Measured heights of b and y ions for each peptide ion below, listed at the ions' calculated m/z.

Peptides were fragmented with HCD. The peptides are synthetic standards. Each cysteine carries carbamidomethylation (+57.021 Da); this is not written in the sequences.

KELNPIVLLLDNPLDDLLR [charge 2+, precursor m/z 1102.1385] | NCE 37
1) [175.119, 657] = y1
2) [371.229, 285] = b3
3) [401.287, 292] = y3
4) [516.314, 671] = y4
5) [592.320, 190] = y10²⁺
6) [955.521, 999] = y8
7) [1070.548, 297] = y9
8) [1183.632, 256] = y10
9) [1296.716, 464] = y11
10) [1409.800, 639] = y12
11) [1508.868, 492] = y13
12) [1719.005, 970] = y15

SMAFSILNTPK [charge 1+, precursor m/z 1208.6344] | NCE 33
1) [244.166, 884] = y2
2) [290.117, 725] = b3
3) [345.213, 455] = y3
4) [459.256, 543] = y4
5) [524.217, 690] = b5
6) [572.340, 999] = y5
7) [637.301, 717] = b6
8) [772.456, 321] = y7
9) [965.476, 572] = b9

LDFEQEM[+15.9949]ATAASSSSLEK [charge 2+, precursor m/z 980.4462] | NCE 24
1) [147.113, 178] = y1
2) [229.118, 104] = b2
3) [276.155, 245] = y2
4) [376.187, 196] = b3
5) [389.239, 154] = y3
6) [476.271, 195] = y4
7) [505.229, 342] = b4
8) [563.304, 264] = y5
9) [633.288, 327] = b5
10) [650.336, 444] = y6
11) [728.335, 320] = y14²⁺
12) [737.368, 999] = y7
13) [762.330, 361] = b6
14) [792.857, 209] = y15²⁺
15) [808.405, 910] = y8
16) [866.391, 641] = y16²⁺
17) [879.442, 882] = y9
18) [909.366, 328] = b7
19) [923.904, 55] = y17²⁺
20) [1051.527, 779] = y11
21) [1081.451, 231] = b9
22) [1152.488, 165] = b10
23) [1198.562, 680] = y12
24) [1223.525, 216] = b11
25) [1310.557, 98] = b12
26) [1327.605, 641] = y13
27) [1455.663, 306] = y14

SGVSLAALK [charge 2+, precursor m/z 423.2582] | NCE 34
1) [145.061, 204] = b2
2) [147.113, 185] = y1
3) [244.129, 108] = b3
4) [260.197, 248] = y2
5) [331.161, 28] = b4
6) [331.234, 213] = y3
7) [402.271, 274] = y4
8) [515.355, 179] = y5
9) [602.387, 999] = y6
10) [701.456, 145] = y7
11) [758.477, 118] = y8

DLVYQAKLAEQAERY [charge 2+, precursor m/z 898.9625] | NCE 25
1) [182.081, 28] = y1
2) [229.118, 368] = b2
3) [328.187, 631] = b3
4) [338.182, 152] = y2
5) [467.225, 53] = y3
6) [491.250, 123] = b4
7) [538.262, 110] = y4
8) [589.812, 48] = y10²⁺
9) [619.309, 125] = b5
10) [653.841, 149] = y11²⁺
11) [666.321, 240] = y5
12) [690.346, 269] = b6
13) [735.373, 999] = y12²⁺
14) [784.907, 445] = y13²⁺
15) [795.363, 262] = y6
16) [808.426, 325] = b14²⁺
17) [818.441, 52] = b7
18) [841.449, 564] = y14²⁺
19) [866.400, 591] = y7
20) [931.525, 291] = b8
21) [979.484, 616] = y8
22) [1002.562, 123] = b9
23) [1107.579, 392] = y9
24) [1131.604, 95] = b10
25) [1178.616, 351] = y10
26) [1306.675, 218] = y11
27) [1469.738, 93] = y12

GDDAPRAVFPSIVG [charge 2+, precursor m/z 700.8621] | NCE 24
1) [173.056, 54] = b2
2) [175.108, 771] = y2
3) [288.083, 62] = b3
4) [288.192, 87] = y3
5) [359.120, 103] = b4
6) [391.693, 9] = b8²⁺
7) [465.227, 103] = b9²⁺
8) [472.277, 557] = y5
9) [473.279, 70] = y9²⁺
10) [513.754, 240] = b10²⁺
11) [557.270, 433] = b11²⁺
12) [613.812, 723] = b12²⁺
13) [619.345, 196] = y6
14) [663.346, 794] = b13²⁺
15) [782.379, 383] = b8
16) [929.448, 993] = b9
17) [1042.604, 50] = y10
18) [1113.532, 485] = b11
19) [1226.616, 999] = b12

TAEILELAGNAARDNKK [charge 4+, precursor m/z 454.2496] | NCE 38
1) [138.108, 16] = y2²⁺
2) [147.113, 615] = y1
3) [173.092, 755] = b2
4) [275.208, 729] = y2
5) [302.135, 999] = b3
6) [389.251, 150] = y3
7) [401.730, 44] = y7²⁺
8) [415.219, 442] = b4
9) [458.752, 118] = y8²⁺
10) [487.262, 551] = y9²⁺
11) [522.781, 706] = y10²⁺
12) [528.303, 108] = b5
13) [643.844, 57] = y12²⁺
14) [657.345, 118] = b6
15) [660.379, 41] = y5
16) [731.416, 92] = y6
17) [802.453, 93] = y7
18) [916.496, 72] = y8
19) [973.517, 97] = y9
20) [1012.531, 26] = b10
21) [1044.554, 62] = y10

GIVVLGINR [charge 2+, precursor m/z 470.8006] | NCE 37
1) [171.113, 569] = b2
2) [175.119, 200] = y1
3) [270.181, 630] = b3
4) [286.679, 11] = y5²⁺
5) [289.162, 63] = y2
6) [369.250, 85] = b4
7) [402.246, 74] = y3
8) [459.267, 838] = y4
9) [482.334, 7] = b5
10) [572.352, 999] = y5
11) [671.420, 653] = y6
12) [770.488, 315] = y7

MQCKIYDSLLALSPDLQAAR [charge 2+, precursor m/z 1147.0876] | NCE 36
1) [175.119, 284] = y1
2) [260.106, 511] = b2
3) [420.137, 614] = b3
4) [445.252, 183] = y4
5) [548.232, 173] = b4
6) [558.336, 999] = y5
7) [661.316, 246] = b5
8) [662.325, 185] = b11²⁺
9) [770.416, 472] = y7
10) [857.448, 461] = y8
11) [970.532, 298] = y9
12) [1041.569, 656] = y10
13) [1154.653, 396] = y11
14) [1267.737, 189] = y12
15) [1354.769, 665] = y13
16) [1469.796, 358] = y14
17) [1745.943, 250] = y16

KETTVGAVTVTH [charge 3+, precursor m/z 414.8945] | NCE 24
1) [129.066, 26] = y2²⁺
2) [156.077, 270] = y1
3) [178.600, 5] = y3²⁺
4) [229.124, 128] = y4²⁺
5) [257.124, 344] = y2
6) [258.145, 20] = b2
7) [278.658, 218] = y5²⁺
8) [280.158, 14] = b5²⁺
9) [308.669, 66] = b6²⁺
10) [314.177, 10] = y6²⁺
11) [342.687, 20] = y7²⁺
12) [344.187, 84] = b7²⁺
13) [356.193, 239] = y3
14) [359.193, 27] = b3
15) [393.721, 6] = b8²⁺
16) [444.245, 40] = b9²⁺
17) [457.241, 999] = y4
18) [460.240, 272] = b4
19) [544.303, 8] = b11²⁺
20) [556.309, 308] = y5
21) [557.791, 11] = y11²⁺
22) [559.309, 134] = b5
23) [616.330, 361] = b6
24) [627.346, 55] = y6
25) [684.367, 199] = y7
26) [687.367, 650] = b7
27) [786.436, 84] = b8

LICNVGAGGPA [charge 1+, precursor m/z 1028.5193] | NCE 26
1) [187.108, 335] = y2
2) [227.175, 39] = b2
3) [244.129, 77] = y3
4) [301.151, 111] = y4
5) [372.188, 71] = y5
6) [387.206, 193] = b3
7) [429.209, 568] = y6
8) [501.249, 365] = b4
9) [528.278, 450] = y7
10) [600.317, 999] = b5
11) [642.321, 237] = y8
12) [657.339, 206] = b6
13) [728.376, 423] = b7
14) [785.397, 272] = b8
15) [802.351, 337] = y9
16) [842.419, 599] = b9
17) [915.435, 24] = y10

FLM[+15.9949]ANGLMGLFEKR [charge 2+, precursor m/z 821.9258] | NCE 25
1) [175.119, 431] = y1
2) [303.214, 171] = y2
3) [408.195, 504] = b3
4) [432.257, 119] = y3
5) [579.325, 374] = y4
6) [618.332, 141] = y11²⁺
7) [691.850, 999] = y12²⁺
8) [748.392, 193] = y13²⁺
9) [749.430, 634] = y6
10) [763.381, 142] = b7
11) [880.471, 704] = y7
12) [993.555, 141] = y8
13) [1050.576, 661] = y9
14) [1164.619, 411] = y10
15) [1235.656, 684] = y11